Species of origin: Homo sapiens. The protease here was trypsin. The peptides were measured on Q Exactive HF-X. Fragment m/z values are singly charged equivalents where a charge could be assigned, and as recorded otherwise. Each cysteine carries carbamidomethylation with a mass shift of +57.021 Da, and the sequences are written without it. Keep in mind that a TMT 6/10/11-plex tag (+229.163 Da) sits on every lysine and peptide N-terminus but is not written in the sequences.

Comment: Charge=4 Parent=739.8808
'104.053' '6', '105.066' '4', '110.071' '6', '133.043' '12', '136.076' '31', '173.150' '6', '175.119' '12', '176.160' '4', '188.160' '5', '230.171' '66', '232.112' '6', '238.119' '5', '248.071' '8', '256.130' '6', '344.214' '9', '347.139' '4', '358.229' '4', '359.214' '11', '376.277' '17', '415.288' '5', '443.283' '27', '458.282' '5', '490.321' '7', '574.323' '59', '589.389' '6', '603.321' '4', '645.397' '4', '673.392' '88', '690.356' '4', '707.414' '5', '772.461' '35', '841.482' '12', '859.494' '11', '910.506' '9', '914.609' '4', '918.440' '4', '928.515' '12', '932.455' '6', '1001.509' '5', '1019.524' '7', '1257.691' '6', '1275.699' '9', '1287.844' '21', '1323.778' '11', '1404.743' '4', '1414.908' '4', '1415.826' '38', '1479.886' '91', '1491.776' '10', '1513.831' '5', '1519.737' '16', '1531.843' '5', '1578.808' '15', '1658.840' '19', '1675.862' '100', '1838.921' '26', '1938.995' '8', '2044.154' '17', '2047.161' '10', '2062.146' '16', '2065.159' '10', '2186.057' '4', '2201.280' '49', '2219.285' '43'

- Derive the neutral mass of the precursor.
  The neutral mass is 2955.494 Da, from (m/z − 1.00728) × 4.

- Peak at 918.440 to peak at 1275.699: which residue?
  Spacing 357.259 -> lysine (K) with a TMT 6/10/11-plex tag, residue mass 357.258.

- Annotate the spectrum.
  - y1 +R, 175.12
- y5, 603.32
- y6 +S, 690.36
- y8 +NN, 918.44
- y9 +K, 1275.70
- y10 +E, 1404.74
- y11 +S, 1491.78
- y12 +S, 1578.81
- y13 +P, 1675.86
- y14 +Y, 1838.92
- b1 +N, 344.21
- b2 +V, 443.28
- b3 +M, 574.32
- b4 +V, 673.39
- b5 +V, 772.46
- b6 +S, 859.49
- b7 +C, 1019.52
- y9-H2O, 1257.69
- y13-NH3, 1658.84
- b6-H2O, 841.48
- b7-H2O, 1001.51
- a2, 415.29
- a4, 645.40
- internal SC, 248.07
- internal VSC, 347.14
- M immonium, 104.05
- C(cam) immonium, 133.04
- Y immonium, 136.08
- cleaved tag, 230.17

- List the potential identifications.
  NVMVVSCVYPSSEKNNSNSLNR
Reliability: 0.99
Next best: nothing close

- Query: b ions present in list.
  b1, b2, b3, b4, b5, b6 and b7.

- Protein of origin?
  Serine/threonine-protein phosphatase 4 regulatory subunit 2 (PPP4R2, Q9NY27), residues 128 to 149.

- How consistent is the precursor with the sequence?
  Calculated m/z: 739.8810; error: -0.2 ppm.

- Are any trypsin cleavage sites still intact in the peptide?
  1, on the C-terminal side of K14.